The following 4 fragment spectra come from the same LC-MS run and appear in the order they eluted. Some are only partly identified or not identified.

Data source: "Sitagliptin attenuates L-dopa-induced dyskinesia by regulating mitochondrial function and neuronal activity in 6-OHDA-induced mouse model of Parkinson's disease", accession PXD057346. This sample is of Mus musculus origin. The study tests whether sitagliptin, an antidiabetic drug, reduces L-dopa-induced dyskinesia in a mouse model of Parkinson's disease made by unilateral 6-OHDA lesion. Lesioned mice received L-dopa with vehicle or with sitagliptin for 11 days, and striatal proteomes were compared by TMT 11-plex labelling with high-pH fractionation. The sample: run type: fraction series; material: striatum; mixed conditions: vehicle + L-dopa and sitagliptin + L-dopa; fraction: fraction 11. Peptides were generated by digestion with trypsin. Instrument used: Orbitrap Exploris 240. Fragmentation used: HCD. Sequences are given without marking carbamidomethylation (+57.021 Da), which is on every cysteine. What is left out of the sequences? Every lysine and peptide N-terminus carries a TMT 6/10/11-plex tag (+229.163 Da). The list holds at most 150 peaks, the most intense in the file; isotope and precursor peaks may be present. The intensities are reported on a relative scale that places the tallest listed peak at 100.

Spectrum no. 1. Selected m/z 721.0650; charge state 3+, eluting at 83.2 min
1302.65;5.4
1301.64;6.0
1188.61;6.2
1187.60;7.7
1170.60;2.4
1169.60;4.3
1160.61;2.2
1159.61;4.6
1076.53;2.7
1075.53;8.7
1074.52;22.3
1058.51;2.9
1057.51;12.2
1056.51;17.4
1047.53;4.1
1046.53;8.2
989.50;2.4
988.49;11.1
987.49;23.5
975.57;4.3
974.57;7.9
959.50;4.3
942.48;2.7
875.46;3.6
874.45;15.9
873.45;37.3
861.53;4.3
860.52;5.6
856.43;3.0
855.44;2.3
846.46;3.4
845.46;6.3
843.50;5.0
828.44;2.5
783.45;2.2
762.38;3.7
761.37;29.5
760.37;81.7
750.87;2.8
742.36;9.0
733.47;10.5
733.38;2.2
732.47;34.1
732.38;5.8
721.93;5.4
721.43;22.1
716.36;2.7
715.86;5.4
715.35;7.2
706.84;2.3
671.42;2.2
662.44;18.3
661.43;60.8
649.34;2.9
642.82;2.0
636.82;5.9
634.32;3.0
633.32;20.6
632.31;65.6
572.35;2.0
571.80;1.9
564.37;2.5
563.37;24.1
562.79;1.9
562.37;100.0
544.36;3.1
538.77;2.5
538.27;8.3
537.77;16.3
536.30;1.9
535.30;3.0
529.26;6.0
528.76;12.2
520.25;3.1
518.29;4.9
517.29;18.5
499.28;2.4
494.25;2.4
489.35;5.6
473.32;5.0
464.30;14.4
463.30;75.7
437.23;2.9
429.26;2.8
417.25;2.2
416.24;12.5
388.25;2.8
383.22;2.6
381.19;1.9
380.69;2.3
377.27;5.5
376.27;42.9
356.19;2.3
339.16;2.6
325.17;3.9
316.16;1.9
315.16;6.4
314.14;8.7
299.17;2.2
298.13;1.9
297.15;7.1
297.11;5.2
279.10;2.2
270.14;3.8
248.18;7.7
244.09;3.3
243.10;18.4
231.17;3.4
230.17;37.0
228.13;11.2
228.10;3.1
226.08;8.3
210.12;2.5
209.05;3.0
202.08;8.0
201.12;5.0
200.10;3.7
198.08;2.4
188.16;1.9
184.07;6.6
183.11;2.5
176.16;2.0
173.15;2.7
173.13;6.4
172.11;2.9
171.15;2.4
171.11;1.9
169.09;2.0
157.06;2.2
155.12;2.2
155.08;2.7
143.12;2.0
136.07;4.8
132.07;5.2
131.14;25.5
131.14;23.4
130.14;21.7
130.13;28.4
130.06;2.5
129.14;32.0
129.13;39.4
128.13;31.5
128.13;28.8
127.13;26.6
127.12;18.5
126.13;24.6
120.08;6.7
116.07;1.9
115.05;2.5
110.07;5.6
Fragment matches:
mz,ion
376.27,y1 +K
463.30,y2 +S
562.37,y3 +V
661.43,y4 +V
732.47,y5 +A
860.52,y6 +Q
974.57,y7 +N
416.24,b1 +W
517.29,b2 +T
632.31,b3 +N(+0.98)
760.37,b4 +Q
873.45,b5 +L
987.49,b6 +N
1074.52,b7 +S
1187.60,b8 +L
1301.64,b9 +N
544.36,y3-H2O
843.50,y6-NH3
499.28,b2-H2O
742.36,b4-H2O
855.44,b5-H2O
856.43,b5-NH3
1056.51,b7-H2O
1169.60,b8-H2O
388.25,a1
845.46,a5
959.50,a6
1046.53,a7
1159.61,a8
143.12,internal-AV-CO
171.11,internal-AV
172.11,internal-QA-CO
173.13,internal-SL-CO
183.11,internal-SL-H2O
184.07,internal-NS-H2O
200.10,internal-QA
201.12,internal-SL
202.08,internal-NS
228.13,internal-LN
243.10,internal-NQ
244.09,internal-N(+0.98)Q
297.15,internal-LNS-H2O
299.17,internal-QAV
314.14,internal-NQA
315.16,internal-LNS
356.19,internal-QLN
230.17,whole tag
126.13,tag reporter
127.12,tag reporter
127.13,tag reporter
128.13,tag reporter
128.13,tag reporter
129.13,tag reporter
129.14,tag reporter
130.13,tag reporter
130.14,tag reporter
131.14,tag reporter
131.14,tag reporter
231.17,whole tag isotope
316.16,internal-LNS isotope
377.27,y1 isotope
417.25,b1 isotope
464.30,y2 isotope
518.29,b2 isotope
563.37,y3 isotope
564.37,y3 2nd isotope
633.32,b3 isotope
634.32,b3 2nd isotope
662.44,y4 isotope
733.47,y5 isotope
761.37,b4 isotope
762.38,b4 2nd isotope
846.46,a5 isotope
861.53,y6 isotope
874.45,b5 isotope
875.46,b5 2nd isotope
975.57,y7 isotope
988.49,b6 isotope
989.50,b6 2nd isotope
1047.53,a7 isotope
1057.51,b7-H2O isotope
1058.51,b7-H2O 2nd isotope
1075.53,b7 isotope
1076.53,b7 2nd isotope
1160.61,a8 isotope
1170.60,b8-H2O isotope
1188.61,b8 isotope
1302.65,b9 isotope
Top candidate: WTN(+0.98)QLNSLNQAVVSK (prob. 0.99)
Modifications: deamidation on N3
Matched intensity: 84%
Residues the ladder does not order: none

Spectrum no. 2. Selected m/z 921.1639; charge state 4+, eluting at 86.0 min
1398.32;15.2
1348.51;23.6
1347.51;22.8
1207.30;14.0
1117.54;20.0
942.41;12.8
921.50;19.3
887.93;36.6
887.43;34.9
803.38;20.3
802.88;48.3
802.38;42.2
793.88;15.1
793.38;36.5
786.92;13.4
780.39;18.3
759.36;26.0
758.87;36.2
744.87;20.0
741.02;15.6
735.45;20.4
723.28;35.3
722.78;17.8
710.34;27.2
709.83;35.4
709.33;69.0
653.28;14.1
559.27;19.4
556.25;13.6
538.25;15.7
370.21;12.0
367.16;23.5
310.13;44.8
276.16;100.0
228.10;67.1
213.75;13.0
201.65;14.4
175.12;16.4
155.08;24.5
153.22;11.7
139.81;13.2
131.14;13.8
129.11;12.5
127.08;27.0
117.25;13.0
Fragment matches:
mz,ion
175.12,y1 +R
276.16,y2 +T
538.25,y4 +FD
653.28,y5 +D
1347.51,y11
722.78,y12²⁺ +P
1117.54,b8
559.27,b8²⁺
709.33,b11²⁺ +WGG
758.87,b12²⁺ +V
802.38,b13²⁺ +S
887.43,b15²⁺ +IG
793.38,b13-H2O²⁺
127.08,internal-GP-CO
155.08,internal-GP
310.13,internal-PPD
367.16,internal-GPPD
131.14,tag reporter
709.83,b11²⁺ isotope
710.34,b11²⁺ 2nd isotope
723.28,y12²⁺ isotope
759.36,b12²⁺ isotope
793.88,b13-H2O²⁺ isotope
802.88,b13²⁺ isotope
803.38,b13²⁺ 2nd isotope
887.93,b15²⁺ isotope
1348.51,y11 isotope
Top candidate: ERGWSGNTWGGVSIGPPDPGPN(+0.98)GETYEDFDTR as its M+1 isotope (prob. 0.80) or ERGWSGNTWGGVSIGPPDPGPNGETYEDFDTR as its M+2 isotope (prob. 0.10)
The extra dalton could be deamidation or an isotope peak.

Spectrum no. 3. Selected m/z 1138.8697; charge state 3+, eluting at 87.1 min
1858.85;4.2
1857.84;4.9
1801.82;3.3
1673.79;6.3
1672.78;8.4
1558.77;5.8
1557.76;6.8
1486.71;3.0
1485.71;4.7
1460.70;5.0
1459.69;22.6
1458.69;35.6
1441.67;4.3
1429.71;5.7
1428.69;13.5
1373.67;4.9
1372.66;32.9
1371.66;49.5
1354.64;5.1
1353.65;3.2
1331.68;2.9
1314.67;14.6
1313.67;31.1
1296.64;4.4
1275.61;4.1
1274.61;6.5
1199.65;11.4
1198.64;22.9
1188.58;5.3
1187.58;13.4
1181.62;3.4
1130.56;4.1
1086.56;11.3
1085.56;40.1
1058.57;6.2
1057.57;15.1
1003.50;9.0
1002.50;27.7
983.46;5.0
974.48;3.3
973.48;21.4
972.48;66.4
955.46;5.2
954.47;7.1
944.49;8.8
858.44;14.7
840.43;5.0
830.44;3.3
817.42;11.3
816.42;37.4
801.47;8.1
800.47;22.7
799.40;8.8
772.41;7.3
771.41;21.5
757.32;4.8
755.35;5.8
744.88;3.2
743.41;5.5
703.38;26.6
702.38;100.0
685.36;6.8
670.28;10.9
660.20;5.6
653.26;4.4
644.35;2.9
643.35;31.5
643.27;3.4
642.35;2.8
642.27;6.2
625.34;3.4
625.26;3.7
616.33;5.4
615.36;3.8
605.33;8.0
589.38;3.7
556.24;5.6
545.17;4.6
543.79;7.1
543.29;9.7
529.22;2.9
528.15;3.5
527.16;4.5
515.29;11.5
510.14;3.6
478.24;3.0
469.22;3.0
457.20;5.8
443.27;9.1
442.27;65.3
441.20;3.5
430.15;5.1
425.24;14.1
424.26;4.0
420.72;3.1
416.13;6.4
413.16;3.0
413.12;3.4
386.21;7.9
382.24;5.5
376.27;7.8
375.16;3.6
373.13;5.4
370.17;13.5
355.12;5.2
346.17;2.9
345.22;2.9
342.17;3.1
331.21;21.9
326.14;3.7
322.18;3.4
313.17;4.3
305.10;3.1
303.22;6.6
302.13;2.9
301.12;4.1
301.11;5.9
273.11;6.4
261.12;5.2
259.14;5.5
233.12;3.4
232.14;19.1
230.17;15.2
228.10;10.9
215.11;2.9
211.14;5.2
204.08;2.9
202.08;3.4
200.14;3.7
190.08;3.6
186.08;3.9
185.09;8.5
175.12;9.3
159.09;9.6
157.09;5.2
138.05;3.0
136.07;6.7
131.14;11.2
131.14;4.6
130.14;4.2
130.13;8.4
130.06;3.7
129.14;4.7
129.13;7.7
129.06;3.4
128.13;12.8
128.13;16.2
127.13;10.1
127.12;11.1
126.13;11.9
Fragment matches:
mz,ion
175.12,y1 +R
232.14,y2 +G
345.22,y3 +L
442.27,y4 +P
605.33,y5 +Y
702.38,y6 +P
816.42,y7 +N
1002.50,y8 +W
1130.56,y9 +Q
1187.58,y10 +G
1274.61,y11 +S
1371.66,y12 +P
1458.69,y13 +S
1557.76,y14 +V
1672.78,y15 +D
1801.82,y16 +E
331.21,b1 +T
515.29,b3 +PS
643.35,b4 +Q
771.41,b5 +Q
858.44,b6 +S
972.48,b7 +N
1085.56,b8 +I
1198.64,b9 +L
1313.67,b10 +D
1428.69,b11 +N(+0.98)
1485.71,b12 +G
1857.84,b15 +QED
215.11,y2-NH3
424.26,y4-H2O
425.24,y4-NH3
685.36,y6-NH3
799.40,y7-NH3
1353.65,y12-H2O
1354.64,y12-NH3
1441.67,y13-NH3
625.34,b4-H2O
840.43,b6-H2O
954.47,b7-H2O
1181.62,b9-NH3
1296.64,b10-NH3
303.22,a1
615.36,a4
743.41,a5
830.44,a6
944.49,a7
1057.57,a8
157.09,internal-PS-CO
185.09,internal-PS
186.08,internal-GQ
202.08,internal-SN
211.14,internal-PL
233.12,internal-PY-CO
261.12,internal-PY
273.11,internal-SGQ
301.11,internal-N(+0.98)GQ
301.12,internal-WN
302.13,internal-DVS
355.12,internal-QED-H2O
370.17,internal-PSGQ
373.13,internal-QED
375.16,internal-NPY
416.13,internal-DN(+0.98)GQ
430.15,internal-N(+0.98)GQE
441.20,internal-PSQQ
556.24,internal-PSGQW
642.27,internal-PSQQSN
670.28,internal-PSGQWN
136.07,imm Y
159.09,imm W
230.17,whole tag
126.13,tag reporter
127.12,tag reporter
127.13,tag reporter
128.13,tag reporter
128.13,tag reporter
129.13,tag reporter
129.14,tag reporter
130.13,tag reporter
130.14,tag reporter
131.14,tag reporter
131.14,tag reporter
443.27,y4 isotope
643.27,internal-PSQQSN isotope
644.35,b4 isotope
703.38,y6 isotope
772.41,b5 isotope
817.42,y7 isotope
973.48,b7 isotope
974.48,b7 2nd isotope
1003.50,y8 isotope
1058.57,a8 isotope
1086.56,b8 isotope
1188.58,y10 isotope
1199.65,b9 isotope
1275.61,y11 isotope
1314.67,b10 isotope
1372.66,y12 isotope
1373.67,y12 2nd isotope
1429.71,b11 isotope
1459.69,y13 isotope
1460.70,y13 2nd isotope
1486.71,b12 isotope
1558.77,y14 isotope
1673.79,y15 isotope
1858.85,b15 isotope
Top candidate: TPSQQSNILDN(+0.98)GQEDVSPSGQWNPYPLGR (prob. 0.90)
Modifications: deamidation on N11
Matched intensity: 85%
Residues the ladder does not order: P2-S3

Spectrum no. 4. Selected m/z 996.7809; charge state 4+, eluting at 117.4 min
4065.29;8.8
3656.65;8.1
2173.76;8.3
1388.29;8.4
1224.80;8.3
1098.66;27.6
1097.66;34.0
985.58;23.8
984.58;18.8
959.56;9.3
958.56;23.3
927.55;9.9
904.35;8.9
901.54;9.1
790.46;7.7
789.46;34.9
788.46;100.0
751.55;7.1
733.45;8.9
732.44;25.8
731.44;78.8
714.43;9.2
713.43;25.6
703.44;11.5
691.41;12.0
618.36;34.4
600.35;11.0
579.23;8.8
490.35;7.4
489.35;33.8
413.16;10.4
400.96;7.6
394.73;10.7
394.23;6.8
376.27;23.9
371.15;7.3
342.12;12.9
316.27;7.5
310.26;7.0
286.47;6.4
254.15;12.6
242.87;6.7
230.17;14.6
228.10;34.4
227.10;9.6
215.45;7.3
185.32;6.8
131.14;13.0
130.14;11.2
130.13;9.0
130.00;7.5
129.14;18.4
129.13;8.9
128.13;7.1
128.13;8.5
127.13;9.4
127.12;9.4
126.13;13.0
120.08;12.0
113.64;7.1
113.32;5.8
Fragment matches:
mz,ion
376.27,y1 +K
489.35,y2 +L
691.41,y4 +SD
788.46,y5 +P
394.73,y5²⁺
901.54,y6 +I
958.56,y7 +G
618.36,b4
731.44,b5 +I
927.55,b7 +PV
984.58,b8 +G
1097.66,b9 +I
600.35,b4-H2O
713.43,b5-H2O
703.44,a5
227.10,internal-PE
254.15,internal-PVG
342.12,internal-PED
413.16,internal-PEDA
230.17,whole tag
126.13,tag reporter
127.12,tag reporter
127.13,tag reporter
128.13,tag reporter
128.13,tag reporter
129.13,tag reporter
129.14,tag reporter
130.13,tag reporter
130.14,tag reporter
131.14,tag reporter
490.35,y2 isotope
714.43,b5-H2O isotope
732.44,b5 isotope
733.45,b5 2nd isotope
789.46,y5 isotope
790.46,y5 2nd isotope
959.56,y7 isotope
1098.66,b9 isotope
Top candidate: SLTSIPVGIPEDATTLYLQNNQIN(+0.98)NVGIPSDLK (prob. 0.20) or SLTSIPVGIPEDATTLYLQNN(+0.98)QINNVGIPSDLK (prob. 0.20) or SLTSIPVGIPEDATTLYLQN(+0.98)NQINNVGIPSDLK (prob. 0.20) or SLTSIPVGIPEDATTLYLQNNQINN(+0.98)VGIPSDLK (prob. 0.15)